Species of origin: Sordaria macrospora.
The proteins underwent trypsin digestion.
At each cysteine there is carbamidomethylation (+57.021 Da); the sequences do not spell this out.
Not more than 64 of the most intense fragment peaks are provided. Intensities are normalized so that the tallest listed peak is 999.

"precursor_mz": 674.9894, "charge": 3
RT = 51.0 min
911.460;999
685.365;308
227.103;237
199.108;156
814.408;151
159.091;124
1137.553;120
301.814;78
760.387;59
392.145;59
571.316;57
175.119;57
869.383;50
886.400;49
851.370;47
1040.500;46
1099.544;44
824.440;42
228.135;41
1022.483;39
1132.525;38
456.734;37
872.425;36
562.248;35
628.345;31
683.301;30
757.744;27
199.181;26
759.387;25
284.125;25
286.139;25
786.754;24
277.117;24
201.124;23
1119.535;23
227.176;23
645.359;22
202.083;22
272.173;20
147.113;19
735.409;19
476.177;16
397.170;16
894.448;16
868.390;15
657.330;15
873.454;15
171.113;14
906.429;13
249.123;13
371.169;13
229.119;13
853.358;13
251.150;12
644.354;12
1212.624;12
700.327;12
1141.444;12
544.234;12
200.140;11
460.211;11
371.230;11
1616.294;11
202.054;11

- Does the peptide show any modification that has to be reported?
  No, none to report.

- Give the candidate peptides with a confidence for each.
  #1 LNANGETWPEPEGGPGLER | 99%

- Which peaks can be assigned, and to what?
  159.091: imm(W), 171.113: int GL, 175.119: y_1, 199.108: int PE-CO, 200.140: a_2, 227.103: int PE, 228.135: b_2, 284.125: int PEG, 571.316: y_5, 628.345: y_6, 683.301: b_7-NH3, 685.365: y_7, 700.327: b_7, 814.408: y_8, 868.390: b_8-H2O, 869.383: b_8-NH3, 886.400: b_8, 911.460: y_9, 1022.483: y_10-H2O, 1040.500: y_10, 1119.535: y_11-H2O, 1137.553: y_11